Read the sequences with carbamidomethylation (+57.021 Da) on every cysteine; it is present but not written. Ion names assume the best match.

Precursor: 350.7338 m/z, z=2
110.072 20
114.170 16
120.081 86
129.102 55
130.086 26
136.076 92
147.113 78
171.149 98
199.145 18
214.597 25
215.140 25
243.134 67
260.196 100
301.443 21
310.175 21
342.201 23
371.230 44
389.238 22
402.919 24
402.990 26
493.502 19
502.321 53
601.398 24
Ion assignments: 171.149 [a2], 502.321 [y5], 371.230 [y4-H2O], 601.398 [y6], 389.238 [y4], 199.145 [b2]
Best candidate: VVISALV
Assignment confidence: fairly confident, 95%
Could also be: n/a
Modifications: none; Error: -0.0 ppm; Cleavages seen: 3 of 6; Protein's organism: Sus scrofa; Stretches of unproven order: S4-V7

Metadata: Sample organism: Sus scrofa domesticus. Peptides were produced with trypsin as the protease. Run on Q Exactive HF, fragmented with HCD.